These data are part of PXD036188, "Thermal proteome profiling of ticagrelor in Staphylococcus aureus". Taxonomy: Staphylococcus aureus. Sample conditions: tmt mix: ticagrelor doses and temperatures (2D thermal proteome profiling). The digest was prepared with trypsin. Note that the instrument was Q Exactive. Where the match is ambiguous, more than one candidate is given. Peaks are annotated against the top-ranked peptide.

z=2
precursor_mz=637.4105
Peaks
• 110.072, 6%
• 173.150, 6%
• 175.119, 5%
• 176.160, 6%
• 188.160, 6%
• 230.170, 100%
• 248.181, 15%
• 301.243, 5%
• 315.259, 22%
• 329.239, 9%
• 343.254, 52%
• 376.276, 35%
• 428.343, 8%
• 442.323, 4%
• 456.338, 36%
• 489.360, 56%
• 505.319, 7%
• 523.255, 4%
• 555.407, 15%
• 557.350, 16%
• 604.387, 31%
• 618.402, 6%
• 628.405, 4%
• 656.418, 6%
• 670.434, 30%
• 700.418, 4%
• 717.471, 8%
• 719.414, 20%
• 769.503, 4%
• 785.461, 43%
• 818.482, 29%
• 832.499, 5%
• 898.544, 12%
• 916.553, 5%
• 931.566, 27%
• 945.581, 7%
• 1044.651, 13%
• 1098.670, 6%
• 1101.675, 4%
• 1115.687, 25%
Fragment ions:
376.276	y1+ +K[TMT6plex]
505.319	y2+ +E
618.402	y3+ +I
717.471	y4+ +V
832.499	y5+ +D
945.581	y6+ +L
329.239	b1+ +[TMT6plex]-V
442.323	b2+ +L
557.350	b3+ +D
656.418	b4+ +V
769.503	b5+ +I
898.544	b6+ +E
301.243	a1+
628.405	prec-H2O++
230.170	whole tag
Ranking:
#1 [TMT6plex]-VLDVIEK[TMT6plex]	0.55
#2 [TMT6plex]-VLDIVEK[TMT6plex]	0.15
#3 [TMT6plex]-VIDIVEK[TMT6plex]	0.15
Observed mass: 1272.806 Da